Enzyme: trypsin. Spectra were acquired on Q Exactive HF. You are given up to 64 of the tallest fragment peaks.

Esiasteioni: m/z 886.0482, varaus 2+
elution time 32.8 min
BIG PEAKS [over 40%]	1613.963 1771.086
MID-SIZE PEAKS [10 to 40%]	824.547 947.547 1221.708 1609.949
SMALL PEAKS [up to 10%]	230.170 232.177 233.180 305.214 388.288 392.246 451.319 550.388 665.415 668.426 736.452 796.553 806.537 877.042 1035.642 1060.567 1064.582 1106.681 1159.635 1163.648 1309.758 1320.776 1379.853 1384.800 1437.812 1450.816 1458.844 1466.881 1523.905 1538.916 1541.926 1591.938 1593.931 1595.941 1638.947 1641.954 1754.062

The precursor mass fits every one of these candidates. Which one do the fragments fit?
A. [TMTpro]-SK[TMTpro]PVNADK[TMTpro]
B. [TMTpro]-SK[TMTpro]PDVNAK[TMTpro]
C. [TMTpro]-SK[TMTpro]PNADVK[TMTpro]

[TMTpro]-SK[TMTpro]PNADVK[TMTpro], listed as C. The b and y ions that match come to 6 for A, 6 for B and 12 for C.

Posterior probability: 99%
Labelled peaks:
  305.214 whole tag
  392.246 b1
  451.319 y1
  550.388 y2
  665.415 y3
  736.452 y4
  796.553 a2
  806.537 b2-H2O
  824.547 b2
  877.042 prec-H2O^2
  947.547 y6
  1035.642 b4
  1106.681 b5
  1221.708 b6
  1320.776 b7
  1379.853 y7
  1771.086 prec